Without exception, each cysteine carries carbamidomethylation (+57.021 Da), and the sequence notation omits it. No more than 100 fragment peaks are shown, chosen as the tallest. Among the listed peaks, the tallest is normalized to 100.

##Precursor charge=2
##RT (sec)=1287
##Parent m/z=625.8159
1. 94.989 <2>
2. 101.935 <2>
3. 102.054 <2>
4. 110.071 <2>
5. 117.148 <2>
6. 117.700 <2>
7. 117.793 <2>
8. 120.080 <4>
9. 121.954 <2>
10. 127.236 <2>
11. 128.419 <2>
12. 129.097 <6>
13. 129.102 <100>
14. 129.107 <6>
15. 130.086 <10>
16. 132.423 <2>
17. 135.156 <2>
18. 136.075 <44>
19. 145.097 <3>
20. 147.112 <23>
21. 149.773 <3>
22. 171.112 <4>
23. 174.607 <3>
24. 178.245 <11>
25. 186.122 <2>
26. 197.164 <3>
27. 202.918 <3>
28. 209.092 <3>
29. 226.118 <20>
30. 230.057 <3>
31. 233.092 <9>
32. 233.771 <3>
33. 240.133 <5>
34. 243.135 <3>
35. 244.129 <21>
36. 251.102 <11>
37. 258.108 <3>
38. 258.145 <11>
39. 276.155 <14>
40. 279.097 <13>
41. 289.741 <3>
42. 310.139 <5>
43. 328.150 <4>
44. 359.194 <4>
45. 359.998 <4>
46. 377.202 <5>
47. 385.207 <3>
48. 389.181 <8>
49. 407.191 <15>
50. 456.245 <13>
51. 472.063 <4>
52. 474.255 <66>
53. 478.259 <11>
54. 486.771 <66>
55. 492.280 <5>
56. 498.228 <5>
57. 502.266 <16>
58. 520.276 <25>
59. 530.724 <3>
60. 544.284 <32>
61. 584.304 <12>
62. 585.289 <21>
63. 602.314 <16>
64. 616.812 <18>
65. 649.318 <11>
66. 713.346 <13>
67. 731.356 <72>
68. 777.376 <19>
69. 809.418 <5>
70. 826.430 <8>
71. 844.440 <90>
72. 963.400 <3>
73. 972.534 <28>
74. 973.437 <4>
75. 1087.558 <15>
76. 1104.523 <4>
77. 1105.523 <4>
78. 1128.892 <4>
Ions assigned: imm. E at 102.054, y1-H2O at 129.102, y1-NH3 at 130.086, imm. Y at 136.075, y1 at 147.112, internal QP at 226.118, internal LE at 243.135, internal DK at 244.129, a2 at 251.102, internal EQ at 258.108, y2-H2O at 258.145, y2 at 276.155, b2 at 279.097, internal PTE-H2O at 310.139, internal PTE at 328.150, y3-H2O at 359.194, y3 at 377.202, b3-H2O at 389.181, b3 at 407.191, y4-H2O at 456.245, y4 at 474.255, y8-NH3++ at 478.259, y8++ at 486.771, a4 at 492.280, b4-H2O at 502.266, b4 at 520.276, y9++ at 544.284, y5-H2O at 584.304, y5-NH3 at 585.289, y5 at 602.314, p-H2O++ at 616.812, b5 at 649.318, y6-H2O at 713.346, y6 at 731.356, b6 at 777.376, y7-H2O at 826.430, y7 at 844.440, y8 at 972.534, y9 at 1087.558, b9 at 1104.523, b9 13C at 1105.523
Best hit: YDKLEQPTEK
Chance of being right: 0.99
Modifications: none
Explained intensity: 87%
Bond coverage: 9 of 9
Measured neutral mass: 1249.617 Da
Order taken from the database: none

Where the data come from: The specimen is from Prevotella intermedia ATCC 25611 = DSM 20706. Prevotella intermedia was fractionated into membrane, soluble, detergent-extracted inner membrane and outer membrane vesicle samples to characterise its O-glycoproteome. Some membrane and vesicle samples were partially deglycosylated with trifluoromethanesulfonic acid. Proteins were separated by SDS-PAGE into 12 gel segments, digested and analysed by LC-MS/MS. Recorded for this sample: strain: ATCC 25611. Digested with trypsin. The instrument was Orbitrap Fusion Lumos.